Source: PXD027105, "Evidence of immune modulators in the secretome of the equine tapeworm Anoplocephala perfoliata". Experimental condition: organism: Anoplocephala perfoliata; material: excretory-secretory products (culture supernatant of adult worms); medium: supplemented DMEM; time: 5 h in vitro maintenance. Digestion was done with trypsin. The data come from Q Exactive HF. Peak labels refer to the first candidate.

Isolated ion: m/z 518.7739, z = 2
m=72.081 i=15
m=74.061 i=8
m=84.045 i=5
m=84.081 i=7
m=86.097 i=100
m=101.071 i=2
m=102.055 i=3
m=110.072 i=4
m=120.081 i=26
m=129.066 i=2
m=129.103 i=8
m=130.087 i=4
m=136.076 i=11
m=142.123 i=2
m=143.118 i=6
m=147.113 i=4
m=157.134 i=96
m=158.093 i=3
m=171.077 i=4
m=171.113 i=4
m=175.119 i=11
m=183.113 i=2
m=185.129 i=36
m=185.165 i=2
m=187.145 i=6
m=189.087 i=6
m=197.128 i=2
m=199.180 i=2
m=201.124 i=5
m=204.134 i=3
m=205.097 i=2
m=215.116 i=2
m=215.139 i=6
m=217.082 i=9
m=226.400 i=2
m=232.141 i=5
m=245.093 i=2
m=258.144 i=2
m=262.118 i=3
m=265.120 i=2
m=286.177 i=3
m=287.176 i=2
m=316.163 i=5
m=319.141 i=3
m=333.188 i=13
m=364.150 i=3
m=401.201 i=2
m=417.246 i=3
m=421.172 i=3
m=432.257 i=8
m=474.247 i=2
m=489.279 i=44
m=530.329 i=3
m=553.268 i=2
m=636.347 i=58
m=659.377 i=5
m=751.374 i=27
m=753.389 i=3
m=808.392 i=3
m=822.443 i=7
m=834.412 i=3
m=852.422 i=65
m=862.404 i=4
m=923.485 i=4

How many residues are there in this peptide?
Number of residues: 10.

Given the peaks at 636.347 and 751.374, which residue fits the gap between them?
gap=115.027; residue=aspartate (D); residue mass=115.027

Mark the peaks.
  72.081 imm. V
  74.061 imm. T
  86.097 imm. L/I
  120.081 imm. F
  157.134 a2
  158.093 y1-NH3
  175.119 y1
  183.113 internal VT-H2O
  185.129 b2
  187.145 internal IT-CO
  189.087 internal TD-CO
  197.128 internal IT-H2O
  201.124 internal VT
  205.097 internal FG
  215.116 y2-NH3
  215.139 internal IT
  217.082 internal TD
  232.141 y2
  258.144 internal GVT
  286.177 b3
  316.163 y3-NH3
  333.188 y3
  364.150 internal TDF
  401.201 b4
  421.172 internal TDFG
  432.257 y4
  474.247 y9-H2O++
  489.279 y5
  636.347 y6
  751.374 y7
  834.412 y8-H2O
  852.422 y8

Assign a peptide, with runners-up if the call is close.
1) AITDFGVTGR | confident, 99%

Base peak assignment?
At m/z 86.097 the ion is imm. L/I, which denotes the immonium ion of leucine or isoleucine.